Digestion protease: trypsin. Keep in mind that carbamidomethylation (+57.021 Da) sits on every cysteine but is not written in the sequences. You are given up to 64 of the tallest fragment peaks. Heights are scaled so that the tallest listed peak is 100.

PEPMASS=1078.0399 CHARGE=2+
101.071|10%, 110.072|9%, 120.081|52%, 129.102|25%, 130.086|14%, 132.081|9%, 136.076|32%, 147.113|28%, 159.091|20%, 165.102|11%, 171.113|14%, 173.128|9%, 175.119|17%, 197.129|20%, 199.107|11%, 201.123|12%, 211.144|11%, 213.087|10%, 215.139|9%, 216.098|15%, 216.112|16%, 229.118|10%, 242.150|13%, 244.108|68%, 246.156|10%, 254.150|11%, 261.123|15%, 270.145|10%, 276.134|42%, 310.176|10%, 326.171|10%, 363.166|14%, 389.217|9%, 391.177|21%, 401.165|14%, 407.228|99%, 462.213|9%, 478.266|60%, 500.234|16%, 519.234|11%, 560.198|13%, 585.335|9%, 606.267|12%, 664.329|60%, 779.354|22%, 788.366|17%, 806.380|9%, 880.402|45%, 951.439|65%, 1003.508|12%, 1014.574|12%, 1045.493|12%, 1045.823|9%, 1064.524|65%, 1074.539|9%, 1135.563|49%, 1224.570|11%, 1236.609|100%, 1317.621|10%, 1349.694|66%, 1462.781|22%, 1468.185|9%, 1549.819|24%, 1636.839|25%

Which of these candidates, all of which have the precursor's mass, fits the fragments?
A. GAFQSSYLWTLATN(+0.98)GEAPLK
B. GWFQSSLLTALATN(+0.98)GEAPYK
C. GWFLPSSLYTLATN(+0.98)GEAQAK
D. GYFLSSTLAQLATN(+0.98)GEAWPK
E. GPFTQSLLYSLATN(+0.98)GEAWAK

B, peptide GWFQSSLLTALATN(+0.98)GEAPYK.

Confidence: 99%
Fragment ions:
ion	m/z
immonium Q	101.071
immonium F	120.081
y1-H2O	129.102
y1-NH3	130.086
immonium Y	136.076
y1	147.113
immonium W	159.091
int. SL-CO	173.128
int. LT-H2O	197.129
int. SL	201.123
int. LT	215.139
int. QS	216.098
a2	216.112
b2	244.108
int. PY	261.123
int. FQ	276.134
y2	310.176
int. FQS	363.166
y3-H2O	389.217
b3	391.177
y3	407.228
int. WFQ	462.213
y4	478.266
b4	519.234
b5	606.267
y6	664.329
y7	779.354
b7-H2O	788.366
b7	806.380
y8	880.402
y9	951.439
y10	1064.524
y11	1135.563
y12	1236.609
y13	1349.694
y14	1462.781
y15	1549.819
y16	1636.839